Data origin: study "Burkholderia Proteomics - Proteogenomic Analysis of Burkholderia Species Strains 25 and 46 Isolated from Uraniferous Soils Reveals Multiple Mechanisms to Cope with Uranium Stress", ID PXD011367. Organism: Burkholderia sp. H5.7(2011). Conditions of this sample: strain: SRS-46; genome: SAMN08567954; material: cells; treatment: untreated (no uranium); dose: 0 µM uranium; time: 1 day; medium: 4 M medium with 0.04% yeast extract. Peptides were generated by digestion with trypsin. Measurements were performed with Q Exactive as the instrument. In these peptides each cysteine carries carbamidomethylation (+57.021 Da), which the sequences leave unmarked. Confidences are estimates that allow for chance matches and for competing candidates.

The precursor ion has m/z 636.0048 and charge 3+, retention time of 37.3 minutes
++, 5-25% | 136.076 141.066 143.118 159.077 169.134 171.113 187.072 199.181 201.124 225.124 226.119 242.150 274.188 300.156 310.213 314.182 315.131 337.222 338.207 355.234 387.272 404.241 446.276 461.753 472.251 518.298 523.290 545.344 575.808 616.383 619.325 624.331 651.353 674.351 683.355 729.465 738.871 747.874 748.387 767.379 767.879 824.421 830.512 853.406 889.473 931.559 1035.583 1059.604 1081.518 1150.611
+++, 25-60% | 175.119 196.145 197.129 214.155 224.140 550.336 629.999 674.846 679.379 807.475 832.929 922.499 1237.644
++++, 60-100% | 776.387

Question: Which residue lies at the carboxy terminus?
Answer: Arginine, written R.

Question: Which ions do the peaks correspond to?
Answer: [(175.119, "y1"), (274.188, "y2"), (387.272, "y3"), (550.336, "y4"), (679.379, "y5"), (807.475, "y6"), (404.241, "y6++"), (922.499, "y7"), (461.753, "y7++"), (1035.583, "y8"), (518.298, "y8++"), (1150.611, "y9"), (575.808, "y9++"), (1237.644, "y10"), (619.325, "y10++"), (683.355, "y11++"), (747.874, "y12++"), (776.387, "y13++"), (832.929, "y14++"), (889.473, "y15++"), (242.150, "b2"), (355.234, "b3"), (674.351, "y11-H2O++"), (674.846, "y11-NH3++"), (738.871, "y12-H2O++"), (767.379, "y13-H2O++"), (767.879, "y13-NH3++"), (824.421, "y14-NH3++"), (224.140, "b2-H2O"), (225.124, "b2-NH3"), (337.222, "b3-H2O"), (338.207, "b3-NH3"), (523.290, "b5-H2O"), (651.353, "b6-H2O"), (853.406, "b8-H2O"), (1081.518, "b10-H2O"), (214.155, "a2"), (629.999, "p-H2O+++"), (143.118, "internal-IG-CO"), (159.077, "internal-GE-CO"), (171.113, "internal-IG"), (187.072, "internal-GE"), (300.156, "internal-IGE"), (315.131, "internal-GEQ"), (136.076, "imm Y")]

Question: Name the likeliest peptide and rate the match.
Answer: QLIGEQSDIDKEYLVR
Confidence: 99%
Probably co-isolated: GGVGATTIAVSLAR [z=2] - y4 446.276, y5 545.344, y7 729.465, y8 830.512, y9 931.559